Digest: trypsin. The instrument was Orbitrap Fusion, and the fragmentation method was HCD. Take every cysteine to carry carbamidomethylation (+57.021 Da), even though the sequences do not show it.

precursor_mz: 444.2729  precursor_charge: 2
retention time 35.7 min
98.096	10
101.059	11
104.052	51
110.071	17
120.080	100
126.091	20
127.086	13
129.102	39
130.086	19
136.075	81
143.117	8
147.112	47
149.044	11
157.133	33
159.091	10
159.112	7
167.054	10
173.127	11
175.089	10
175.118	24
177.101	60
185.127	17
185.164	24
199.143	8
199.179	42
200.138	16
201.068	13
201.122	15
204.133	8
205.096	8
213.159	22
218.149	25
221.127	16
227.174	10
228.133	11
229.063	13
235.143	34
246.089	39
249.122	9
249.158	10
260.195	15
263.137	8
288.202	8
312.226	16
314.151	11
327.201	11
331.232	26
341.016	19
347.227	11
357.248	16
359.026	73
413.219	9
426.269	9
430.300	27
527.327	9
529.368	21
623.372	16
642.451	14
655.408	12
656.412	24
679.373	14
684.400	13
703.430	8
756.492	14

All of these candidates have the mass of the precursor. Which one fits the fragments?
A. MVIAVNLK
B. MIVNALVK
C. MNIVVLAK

The answer is C. b and y ion matches: 3 for A, 3 for B and 8 for C.

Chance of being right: 99%
Explained peaks: M immonium 104.052; y1-18 129.102; y1-17 130.086; y1 147.112; y2-18 200.138; y2-17 201.122; y2 218.149; b2-17 229.063; b2 246.089; internal-IVV 312.226; internal-NIV 327.201; y3 331.232; internal-NIVV 426.269; y4 430.300; y5 529.368; y6 642.451; y7 756.492